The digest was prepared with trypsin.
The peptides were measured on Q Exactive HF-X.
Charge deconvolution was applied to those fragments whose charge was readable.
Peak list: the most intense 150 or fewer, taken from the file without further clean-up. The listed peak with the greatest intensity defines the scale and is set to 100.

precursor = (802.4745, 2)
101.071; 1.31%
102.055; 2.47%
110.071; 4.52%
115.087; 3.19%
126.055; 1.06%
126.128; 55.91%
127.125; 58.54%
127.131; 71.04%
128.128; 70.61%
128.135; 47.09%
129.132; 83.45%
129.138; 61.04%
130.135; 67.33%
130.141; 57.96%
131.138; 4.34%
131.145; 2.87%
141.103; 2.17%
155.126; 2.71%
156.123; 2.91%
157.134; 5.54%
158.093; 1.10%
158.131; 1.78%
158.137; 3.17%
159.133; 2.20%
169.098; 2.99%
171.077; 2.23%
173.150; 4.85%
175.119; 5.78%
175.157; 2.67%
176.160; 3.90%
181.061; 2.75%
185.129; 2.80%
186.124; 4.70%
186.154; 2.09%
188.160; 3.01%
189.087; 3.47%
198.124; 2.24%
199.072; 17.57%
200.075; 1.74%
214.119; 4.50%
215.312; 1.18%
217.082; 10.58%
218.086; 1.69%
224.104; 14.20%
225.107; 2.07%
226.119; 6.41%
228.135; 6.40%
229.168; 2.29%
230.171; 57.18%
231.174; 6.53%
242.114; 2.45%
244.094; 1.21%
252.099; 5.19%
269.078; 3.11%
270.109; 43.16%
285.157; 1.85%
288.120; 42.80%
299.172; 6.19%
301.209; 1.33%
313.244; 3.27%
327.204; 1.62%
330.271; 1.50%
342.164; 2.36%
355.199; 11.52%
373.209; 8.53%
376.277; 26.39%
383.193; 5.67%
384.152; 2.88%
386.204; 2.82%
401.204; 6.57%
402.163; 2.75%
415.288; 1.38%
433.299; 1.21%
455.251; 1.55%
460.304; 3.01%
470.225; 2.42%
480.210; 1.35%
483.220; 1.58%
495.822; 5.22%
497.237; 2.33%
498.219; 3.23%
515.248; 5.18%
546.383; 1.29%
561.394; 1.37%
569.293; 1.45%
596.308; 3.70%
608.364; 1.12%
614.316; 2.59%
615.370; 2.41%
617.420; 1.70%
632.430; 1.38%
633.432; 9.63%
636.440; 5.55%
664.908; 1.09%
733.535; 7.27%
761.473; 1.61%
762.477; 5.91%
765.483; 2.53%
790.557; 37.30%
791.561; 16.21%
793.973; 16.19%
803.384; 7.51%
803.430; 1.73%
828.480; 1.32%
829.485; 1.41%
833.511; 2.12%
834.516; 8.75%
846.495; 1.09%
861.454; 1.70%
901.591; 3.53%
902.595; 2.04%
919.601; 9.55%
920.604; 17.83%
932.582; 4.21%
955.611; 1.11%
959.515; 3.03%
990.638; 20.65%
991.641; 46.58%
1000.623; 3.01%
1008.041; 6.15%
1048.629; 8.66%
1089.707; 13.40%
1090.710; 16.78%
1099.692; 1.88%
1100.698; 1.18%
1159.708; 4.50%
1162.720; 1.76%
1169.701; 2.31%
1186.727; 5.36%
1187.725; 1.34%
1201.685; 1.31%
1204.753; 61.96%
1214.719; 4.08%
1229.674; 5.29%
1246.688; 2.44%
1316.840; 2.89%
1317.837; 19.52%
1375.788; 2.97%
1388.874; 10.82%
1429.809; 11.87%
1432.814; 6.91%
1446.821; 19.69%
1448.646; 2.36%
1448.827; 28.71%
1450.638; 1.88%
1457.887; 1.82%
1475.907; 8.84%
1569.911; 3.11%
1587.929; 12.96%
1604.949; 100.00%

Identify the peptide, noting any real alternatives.
ESAINVAEGK[+229.1629]K[+229.1629] - 99%

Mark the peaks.
y1 = 376.277, y2 = 733.535, y3 = 790.557, y4 = 919.601, y5 = 990.638, y5^2 = 495.822, y6 = 1089.707, y8 = 1316.840, b2 = 217.082, b3 = 288.120, b4 = 401.204, b5 = 515.248, b6 = 614.316, y4-H2O = 901.591, y7-NH3 = 1186.727, y10-NH3 = 1457.887, b2-H2O = 199.072, b3-H2O = 270.109, b4-H2O = 383.193, b5-H2O = 497.237, b5-NH3 = 498.219, b6-H2O = 596.308, a1 = 102.055, a2 = 189.087, a4 = 373.209, internal-NVA = 285.157, internal-AIN = 299.172, internal-INV = 327.204, internal-SAIN = 386.204, internal-AEGK[+229.1629] = 615.370, intact tag = 230.171, reporter = 126.128, reporter = 127.125, reporter = 127.131, reporter = 128.128, reporter = 128.135, reporter = 129.132, reporter = 129.138, reporter = 130.135, reporter = 130.141, reporter = 131.138, reporter = 131.145, b2-H2O iso1 = 200.075, b2 iso1 = 218.086, intact tag iso1 = 231.174, y3 iso1 = 791.561, y4-H2O iso1 = 902.595, y6 iso1 = 1090.710, y7-NH3 iso1 = 1187.725

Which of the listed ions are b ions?
b2, b3, b4, b5 and b6.

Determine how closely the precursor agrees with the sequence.
The computed m/z is 802.4746; the error is therefore -0.1 ppm.